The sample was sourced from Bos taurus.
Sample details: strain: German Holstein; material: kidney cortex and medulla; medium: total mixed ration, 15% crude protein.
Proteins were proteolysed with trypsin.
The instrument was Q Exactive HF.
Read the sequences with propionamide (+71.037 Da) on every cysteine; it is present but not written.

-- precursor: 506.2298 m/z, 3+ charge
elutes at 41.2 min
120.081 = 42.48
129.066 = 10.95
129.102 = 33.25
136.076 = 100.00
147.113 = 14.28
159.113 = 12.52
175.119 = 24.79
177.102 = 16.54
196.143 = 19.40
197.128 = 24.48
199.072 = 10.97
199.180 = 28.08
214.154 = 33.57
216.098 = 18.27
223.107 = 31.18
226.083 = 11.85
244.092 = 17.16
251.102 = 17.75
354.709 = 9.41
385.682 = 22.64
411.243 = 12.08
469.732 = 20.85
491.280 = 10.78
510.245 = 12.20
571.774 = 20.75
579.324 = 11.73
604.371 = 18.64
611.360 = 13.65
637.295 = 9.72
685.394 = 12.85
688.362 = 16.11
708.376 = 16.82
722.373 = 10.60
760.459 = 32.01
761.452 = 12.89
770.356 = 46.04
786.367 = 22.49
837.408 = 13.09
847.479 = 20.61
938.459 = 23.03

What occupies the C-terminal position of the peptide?
Arginine, i.e. R.

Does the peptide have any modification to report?
Modifications to report: none.

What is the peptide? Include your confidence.
NEMGFTEEEFKR
Conf.: 99%

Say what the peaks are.
y1 +R at 175.119, y4 +EFK at 579.324, y6 +EE at 837.408, y7 +T at 938.459, y7++ at 469.732, y9++ +GF at 571.774, y10++ +M at 637.295, b2 +NE at 244.092, b2-H2O at 226.083, a2 at 216.098, immonium F at 120.081

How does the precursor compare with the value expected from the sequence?
Referenced to the computed m/z of 506.2294, the error is +0.8 ppm.